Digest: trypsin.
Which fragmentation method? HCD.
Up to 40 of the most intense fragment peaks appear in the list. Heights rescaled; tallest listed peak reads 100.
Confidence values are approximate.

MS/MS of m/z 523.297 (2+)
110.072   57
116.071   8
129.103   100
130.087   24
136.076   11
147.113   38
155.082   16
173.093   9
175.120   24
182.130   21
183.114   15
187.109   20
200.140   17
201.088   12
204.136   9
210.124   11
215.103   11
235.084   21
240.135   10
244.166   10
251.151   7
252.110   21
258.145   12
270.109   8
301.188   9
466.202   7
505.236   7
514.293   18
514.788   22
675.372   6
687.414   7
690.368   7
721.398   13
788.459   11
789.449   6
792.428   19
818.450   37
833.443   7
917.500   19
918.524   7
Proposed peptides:
  KELLTEANK [55%]
  KELAESIQK [30%]
Neutral mass: 1044.579 Da
Peak identities under the best match:
110.072   57 unassigned
116.071   8 unassigned
129.103   100 y_1-18
130.087   24 y_1-17
136.076   11 unassigned
147.113   38 y_1
155.082   16 unassigned
173.093   9 unassigned
175.120   24 unassigned
182.130   21 unassigned
183.114   15 unassigned
187.109   20 unassigned
200.140   17 unassigned
201.088   12 unassigned
204.136   9 unassigned
210.124   11 unassigned
215.103   11 unassigned
235.084   21 unassigned
240.135   10 b_2-18
244.166   10 unassigned
251.151   7 unassigned
252.110   21 unassigned
258.145   12 b_2
270.109   8 unassigned
301.188   9 unassigned
466.202   7 unassigned
505.236   7 unassigned
514.293   18 parent-18^2+
514.788   22 parent-17^2+
675.372   6 y_6
687.414   7 unassigned
690.368   7 unassigned
721.398   13 unassigned
788.459   11 y_7
789.449   6 unassigned
792.428   19 unassigned
818.450   37 unassigned
833.443   7 unassigned
917.500   19 y_8
918.524   7 unassigned